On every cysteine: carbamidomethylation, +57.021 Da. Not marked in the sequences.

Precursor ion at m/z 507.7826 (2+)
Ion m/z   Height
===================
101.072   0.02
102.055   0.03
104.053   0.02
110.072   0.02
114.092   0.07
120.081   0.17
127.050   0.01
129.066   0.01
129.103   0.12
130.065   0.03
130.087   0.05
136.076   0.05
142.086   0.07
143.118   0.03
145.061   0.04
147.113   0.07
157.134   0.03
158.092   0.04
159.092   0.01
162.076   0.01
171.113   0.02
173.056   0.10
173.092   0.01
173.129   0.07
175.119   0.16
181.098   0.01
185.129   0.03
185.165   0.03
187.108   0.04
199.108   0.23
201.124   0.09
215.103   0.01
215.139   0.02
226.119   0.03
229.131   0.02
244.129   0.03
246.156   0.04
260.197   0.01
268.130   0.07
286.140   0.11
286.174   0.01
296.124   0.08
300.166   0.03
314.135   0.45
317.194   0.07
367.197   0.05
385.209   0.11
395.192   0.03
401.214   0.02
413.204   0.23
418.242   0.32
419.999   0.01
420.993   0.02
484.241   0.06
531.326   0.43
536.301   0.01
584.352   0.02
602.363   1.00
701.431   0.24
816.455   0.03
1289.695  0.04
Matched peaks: {"175.119": "y1", "246.156": "y2", "317.194": "y3", "418.242": "y4", "531.326": "y5", "602.363": "y6", "701.431": "y7", "816.455": "y8", "142.086": "b1", "199.108": "b2", "314.135": "b3", "413.204": "b4", "484.241": "b5", "158.092": "y1-17", "229.131": "y2-17", "300.166": "y3-17", "401.214": "y4-17", "584.352": "y6-18", "181.098": "b2-18", "296.124": "b3-18", "395.192": "b4-18", "114.092": "a1", "171.113": "a2", "286.140": "a3", "385.209": "a4", "145.061": "int. GD-28", "157.134": "int. AL-28", "173.056": "int. GD", "173.092": "int. TA", "185.129": "int. AL", "187.108": "int. DV-28", "215.103": "int. DV", "215.139": "int. LT", "226.119": "int. TAA-18", "244.129": "int. TAA", "286.174": "int. ALT"}
Match: [Formyl]-IGDVALTAAR
Assignment confidence: very likely
Elemental formula: C43H75N13O15
From protein: 3-methylcrotonyl-CoA carboxylase, putative (Tb08.10K10.840, Q57YQ4)
Species: Trypanosoma brucei
Neutral mass: 1013.551 Da

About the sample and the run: In terms of species, the sample is from Trypanosoma brucei. Sample conditions: material: cells; time: bloodstream form. Cleavage enzyme: trypsin. Run on Q Exactive. Note that fragments of known charge are reported as if singly charged.